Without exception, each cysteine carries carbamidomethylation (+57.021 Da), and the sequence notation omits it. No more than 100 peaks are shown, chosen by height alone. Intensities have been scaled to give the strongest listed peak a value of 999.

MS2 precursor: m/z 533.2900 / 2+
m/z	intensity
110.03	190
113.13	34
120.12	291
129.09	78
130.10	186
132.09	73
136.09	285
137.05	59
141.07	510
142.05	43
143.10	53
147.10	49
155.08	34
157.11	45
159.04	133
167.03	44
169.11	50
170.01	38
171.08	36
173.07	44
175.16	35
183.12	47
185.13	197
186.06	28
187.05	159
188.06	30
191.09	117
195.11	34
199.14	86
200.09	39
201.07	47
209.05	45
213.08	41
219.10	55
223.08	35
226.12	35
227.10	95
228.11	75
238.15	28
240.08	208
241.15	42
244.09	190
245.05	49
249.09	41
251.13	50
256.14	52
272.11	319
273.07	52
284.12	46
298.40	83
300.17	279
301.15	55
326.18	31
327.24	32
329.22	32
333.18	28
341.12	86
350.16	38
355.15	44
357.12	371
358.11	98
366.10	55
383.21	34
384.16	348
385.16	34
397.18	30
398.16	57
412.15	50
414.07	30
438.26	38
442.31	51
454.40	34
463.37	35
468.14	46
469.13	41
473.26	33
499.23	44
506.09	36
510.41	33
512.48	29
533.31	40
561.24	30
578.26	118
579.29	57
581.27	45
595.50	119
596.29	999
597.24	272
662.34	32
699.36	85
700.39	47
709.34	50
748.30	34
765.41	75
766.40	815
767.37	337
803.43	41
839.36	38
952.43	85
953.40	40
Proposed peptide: LWGIPDQAR[Label:13C(6)15N(4)] (prob. 99%)
Molecular formula: C42[13C]6H74N10[15N]4O13
Theoretical neutral mass: 1064.5642 Da
Error: +1.1 ppm
Cleavages seen: 8 of 8
Organism: Homo sapiens
Stretches of unproven order: none
Peak labels:
159.04 → imm(W)
185.13 → y1
238.15 → y2-H2O
256.14 → y2
272.11 → a2
300.17 → b2
329.22 → a3
357.12 → b3
358.11 → b3 iso1
384.16 → y3
385.16 → y3 iso1
499.23 → y4
578.26 → y5-H2O
596.29 → y5
597.24 → y5 iso1
709.34 → y6
766.40 → y7
767.37 → y7 iso1
952.43 → y8
953.40 → y8 iso1

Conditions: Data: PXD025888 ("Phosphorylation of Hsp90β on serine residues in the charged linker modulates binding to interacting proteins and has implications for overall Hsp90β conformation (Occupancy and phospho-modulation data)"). This sample is of Homo sapiens origin. Measurements were performed with Orbitrap Fusion as the instrument. Expect fragment mass errors of up to 0.5 m/z.